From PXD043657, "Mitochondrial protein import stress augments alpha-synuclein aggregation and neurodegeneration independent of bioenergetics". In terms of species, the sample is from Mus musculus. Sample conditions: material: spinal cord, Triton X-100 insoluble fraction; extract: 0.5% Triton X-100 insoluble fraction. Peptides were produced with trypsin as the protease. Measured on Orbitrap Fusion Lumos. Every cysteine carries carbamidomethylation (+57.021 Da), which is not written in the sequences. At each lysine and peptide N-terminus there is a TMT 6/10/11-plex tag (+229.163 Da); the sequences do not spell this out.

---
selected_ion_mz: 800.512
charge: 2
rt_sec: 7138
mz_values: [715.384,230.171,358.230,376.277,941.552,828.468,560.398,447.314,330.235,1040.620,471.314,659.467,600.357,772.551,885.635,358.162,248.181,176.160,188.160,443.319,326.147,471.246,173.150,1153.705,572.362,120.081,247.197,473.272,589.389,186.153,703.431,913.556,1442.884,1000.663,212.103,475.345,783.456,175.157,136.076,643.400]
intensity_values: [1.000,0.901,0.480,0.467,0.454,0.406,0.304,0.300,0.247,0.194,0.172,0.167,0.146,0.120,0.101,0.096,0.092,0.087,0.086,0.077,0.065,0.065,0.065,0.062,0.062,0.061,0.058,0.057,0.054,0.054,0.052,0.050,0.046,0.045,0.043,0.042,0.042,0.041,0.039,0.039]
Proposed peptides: {"QLEDILVLAK": 0.99}
Modifications: only the fixed ones; Molecular formula: C68[13C]8H132N14[15N]2O20; Cleavages seen: 9 of 9; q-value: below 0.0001; Protein match: Microtubule-actin cross-linking factor 1, isoforms 6/7 (Macf1, Q69ZZ9); Stretches of unproven order: none
Fragment ions:
230.171  cleaved tag
330.235  a1
358.162  internal LED
358.230  b1
376.277  y1
443.319  y6++
447.314  y2
471.246  internal LEDI
471.314  b2
560.398  y3
572.362  a3
600.357  b3
659.467  y4
715.384  b4
772.551  y5
828.468  b5
885.635  y6
913.556  a6
941.552  b6
1000.663  y7
1040.620  b7
1153.705  b8